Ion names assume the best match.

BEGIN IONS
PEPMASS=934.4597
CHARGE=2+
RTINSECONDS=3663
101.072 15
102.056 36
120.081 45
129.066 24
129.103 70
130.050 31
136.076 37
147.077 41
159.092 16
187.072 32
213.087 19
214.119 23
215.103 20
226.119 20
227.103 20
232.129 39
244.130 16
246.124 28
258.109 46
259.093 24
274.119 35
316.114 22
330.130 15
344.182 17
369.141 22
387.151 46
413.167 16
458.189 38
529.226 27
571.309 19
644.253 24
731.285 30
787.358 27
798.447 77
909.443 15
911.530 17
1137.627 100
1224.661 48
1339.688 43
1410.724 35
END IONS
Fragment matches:
m/z 101.072: a2
m/z 102.056: imm(E)
m/z 129.066: b2
m/z 187.072: int(GE)
m/z 214.119: y2-H2O
m/z 215.103: y2-NH3
m/z 227.103: int(PE)
m/z 232.129: y2
m/z 258.109: b3
m/z 259.093: int(EE)
m/z 316.114: int(GEE)
m/z 330.130: int(EEA)
m/z 369.141: b4-H2O
m/z 387.151: b4
m/z 458.189: b5
m/z 529.226: b6
m/z 644.253: b7
m/z 731.285: b8
m/z 798.447: y7
m/z 911.530: y8
m/z 1137.627: y10
m/z 1224.661: y11
m/z 1339.688: y12
m/z 1410.724: y13
First choice: AGEEAADSPELPRDVVNV, 0.99
PTMs: none
Monoisotopic mass: 1866.8959 Da
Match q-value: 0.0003
Protein match: Ferredoxin-2, mitochondrial (Fdx2, Q9CPW2)
Location: 44-61

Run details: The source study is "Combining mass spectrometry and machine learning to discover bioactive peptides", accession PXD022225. The origin of the sample is Mus musculus. Conditions of this sample: material: brain; strain: C57BL/KS; genotype: Lepr db/+; health: lean control; time: age 15 weeks. The peptides were not produced by a protease digestion step. Peptides were fragmented with HCD.